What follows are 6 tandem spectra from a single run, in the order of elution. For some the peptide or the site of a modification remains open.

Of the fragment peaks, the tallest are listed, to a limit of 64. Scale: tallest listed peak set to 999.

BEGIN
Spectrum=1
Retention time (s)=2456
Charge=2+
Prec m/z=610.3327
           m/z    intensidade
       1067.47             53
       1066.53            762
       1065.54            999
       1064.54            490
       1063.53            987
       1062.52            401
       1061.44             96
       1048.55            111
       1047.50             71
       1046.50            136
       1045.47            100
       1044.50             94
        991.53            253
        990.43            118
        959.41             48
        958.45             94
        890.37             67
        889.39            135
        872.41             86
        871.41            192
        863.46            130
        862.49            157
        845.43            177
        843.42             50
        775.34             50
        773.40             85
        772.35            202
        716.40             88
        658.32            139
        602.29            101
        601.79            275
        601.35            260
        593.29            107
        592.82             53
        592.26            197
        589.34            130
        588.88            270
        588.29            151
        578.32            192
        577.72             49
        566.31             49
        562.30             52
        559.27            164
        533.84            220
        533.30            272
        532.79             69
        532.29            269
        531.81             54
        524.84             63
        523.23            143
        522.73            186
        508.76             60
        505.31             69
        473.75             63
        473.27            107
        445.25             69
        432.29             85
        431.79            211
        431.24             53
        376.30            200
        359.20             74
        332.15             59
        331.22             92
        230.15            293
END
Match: (+229.16)-TNNVNVSSR
How sure: strong
Formula: C46[13C]4H87N16[15N]O18; Monoisotopic mass: 1218.6520 Da; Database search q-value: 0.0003; Protein's organism: Homo sapiens; Precursor neutral mass: 1218.651 Da
Ion assignments: 331.22: b1+ | 431.24: y4-NH3+ | 445.25: b2+ | 559.27: b3+ | 562.30: y5+ | 601.35: precursor-H2O++ | 658.32: b4+ | 772.35: b5+ | 773.40: b5+ isotope | 775.34: y7+ | 843.42: a6+ | 871.41: b6+ | 872.41: b6+ isotope | 889.39: y8+ | 890.37: y8+ isotope | 958.45: b7+ | 959.41: b7+ isotope | 1045.47: b8+

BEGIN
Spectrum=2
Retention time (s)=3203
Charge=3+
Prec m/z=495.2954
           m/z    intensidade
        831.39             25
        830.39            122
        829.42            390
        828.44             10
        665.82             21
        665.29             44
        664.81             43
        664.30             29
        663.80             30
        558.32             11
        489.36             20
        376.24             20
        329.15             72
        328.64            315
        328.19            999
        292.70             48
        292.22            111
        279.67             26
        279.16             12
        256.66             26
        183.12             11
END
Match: unassigned
Precursor neutral mass: 1482.864 Da

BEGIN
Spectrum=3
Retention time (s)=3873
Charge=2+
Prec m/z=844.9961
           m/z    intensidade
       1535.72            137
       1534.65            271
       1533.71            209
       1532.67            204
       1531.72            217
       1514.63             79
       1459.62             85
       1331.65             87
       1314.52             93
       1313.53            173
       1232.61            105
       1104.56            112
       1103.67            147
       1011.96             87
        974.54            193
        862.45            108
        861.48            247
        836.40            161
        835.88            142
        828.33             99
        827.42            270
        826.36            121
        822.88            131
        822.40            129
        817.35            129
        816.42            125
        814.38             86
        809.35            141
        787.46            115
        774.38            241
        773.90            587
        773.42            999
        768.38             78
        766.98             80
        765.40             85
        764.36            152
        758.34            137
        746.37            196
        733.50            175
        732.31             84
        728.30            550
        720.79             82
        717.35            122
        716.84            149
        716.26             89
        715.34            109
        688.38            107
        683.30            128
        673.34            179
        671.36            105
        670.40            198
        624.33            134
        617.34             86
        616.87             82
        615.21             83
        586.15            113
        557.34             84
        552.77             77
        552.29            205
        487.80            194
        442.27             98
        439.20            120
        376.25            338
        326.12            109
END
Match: no reliable match
Precursor neutral mass: 1687.978 Da

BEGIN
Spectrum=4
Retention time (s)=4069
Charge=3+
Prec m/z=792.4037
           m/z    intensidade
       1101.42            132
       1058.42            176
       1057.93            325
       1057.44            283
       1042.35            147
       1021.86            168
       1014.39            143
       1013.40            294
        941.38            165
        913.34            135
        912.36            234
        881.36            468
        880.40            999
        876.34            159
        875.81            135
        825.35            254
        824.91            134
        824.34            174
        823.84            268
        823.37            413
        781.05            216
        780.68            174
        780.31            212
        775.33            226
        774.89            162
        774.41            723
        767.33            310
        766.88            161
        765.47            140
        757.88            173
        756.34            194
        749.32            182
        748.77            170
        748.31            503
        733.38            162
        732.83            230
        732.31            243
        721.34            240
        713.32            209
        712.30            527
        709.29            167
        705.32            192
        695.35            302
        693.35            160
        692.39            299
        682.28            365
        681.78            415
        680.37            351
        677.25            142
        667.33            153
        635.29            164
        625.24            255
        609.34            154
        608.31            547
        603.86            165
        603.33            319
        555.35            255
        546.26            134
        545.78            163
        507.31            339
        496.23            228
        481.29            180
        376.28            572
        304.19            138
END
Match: (+229.16)-YESSALPSGQLTSLSEYASR
How sure: strong
Formula: C100[13C]4H164N25[15N]O37; Monoisotopic mass: 2374.1855 Da; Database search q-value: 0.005; Protein's organism: Homo sapiens; Precursor neutral mass: 2374.189 Da
Ion assignments: 496.23: y4+ | 507.31: y9++ | 625.24: y5+ | 681.78: b11++ | 712.30: y6+ | 713.32: y6+ isotope | 732.31: b12++ | 748.31: y14++ | 766.88: b13-H2O++ | 767.33: b5+ | 823.37: b14-H2O++ | 825.35: y7+ | 880.40: b6+ | 881.36: b6+ isotope | 912.36: y8+ | 913.34: y8+ isotope | 1013.40: y9+ | 1014.39: y9+ isotope | 1057.93: b18++

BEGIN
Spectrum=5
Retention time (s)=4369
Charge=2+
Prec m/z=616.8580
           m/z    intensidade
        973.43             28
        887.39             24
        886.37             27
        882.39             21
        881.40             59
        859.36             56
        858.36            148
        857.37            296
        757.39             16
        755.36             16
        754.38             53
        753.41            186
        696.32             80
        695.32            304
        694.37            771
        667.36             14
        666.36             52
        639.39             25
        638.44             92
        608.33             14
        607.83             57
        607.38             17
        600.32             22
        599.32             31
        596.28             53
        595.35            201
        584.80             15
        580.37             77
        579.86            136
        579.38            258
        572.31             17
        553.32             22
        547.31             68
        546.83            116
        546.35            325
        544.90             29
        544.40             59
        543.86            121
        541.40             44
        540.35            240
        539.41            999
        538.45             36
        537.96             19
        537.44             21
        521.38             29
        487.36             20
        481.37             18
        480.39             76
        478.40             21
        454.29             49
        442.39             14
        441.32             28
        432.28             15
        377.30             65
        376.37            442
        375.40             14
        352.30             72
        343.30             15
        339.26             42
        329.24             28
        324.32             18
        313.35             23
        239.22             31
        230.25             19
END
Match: unknown
Precursor neutral mass: 1231.701 Da

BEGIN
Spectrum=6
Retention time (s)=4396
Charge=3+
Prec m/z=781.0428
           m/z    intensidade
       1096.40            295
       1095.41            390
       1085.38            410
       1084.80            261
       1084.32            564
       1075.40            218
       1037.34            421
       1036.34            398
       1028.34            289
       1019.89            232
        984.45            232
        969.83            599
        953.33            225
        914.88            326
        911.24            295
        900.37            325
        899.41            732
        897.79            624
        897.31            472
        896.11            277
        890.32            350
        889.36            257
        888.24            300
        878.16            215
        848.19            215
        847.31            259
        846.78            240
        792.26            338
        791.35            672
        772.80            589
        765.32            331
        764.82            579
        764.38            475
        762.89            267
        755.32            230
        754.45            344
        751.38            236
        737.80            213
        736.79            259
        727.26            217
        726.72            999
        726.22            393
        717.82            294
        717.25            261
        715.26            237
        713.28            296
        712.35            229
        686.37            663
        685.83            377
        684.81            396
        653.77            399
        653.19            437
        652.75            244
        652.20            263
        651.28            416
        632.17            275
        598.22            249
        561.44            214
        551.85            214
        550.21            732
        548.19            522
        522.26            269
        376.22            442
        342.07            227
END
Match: (+229.16)-APEAWDYGQGFVNEEMIR
How sure: strong
Formula: C102[13C]4H154N25[15N]O32S; Monoisotopic mass: 2340.1048 Da; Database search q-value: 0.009; Protein's organism: Homo sapiens; Precursor neutral mass: 2340.107 Da
Ion assignments: 548.19: y4+ | 598.22: b4+ | 653.19: b10++ | 717.25: b11-H2O++ | 726.72: b11++ | 791.35: y6+ | 792.26: y6+ isotope | 890.32: y7+ | 897.79: b14++ | 899.41: b6+ | 900.37: b6+ isotope | 1037.34: y8+ | 1084.32: b17++

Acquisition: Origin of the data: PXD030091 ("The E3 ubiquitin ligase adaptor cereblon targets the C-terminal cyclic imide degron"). The study's record names Homo sapiens and Bos taurus. Sample details: strain: HEK293T; material: cultured cells; extract: tryptic peptides, high-pH reversed-phase fraction; fraction: 8. Enzyme: trypsin. The spectra come from Orbitrap Fusion Lumos, and fragmentation was by CID. MS2 resolution: low (0.5 m/z tolerance).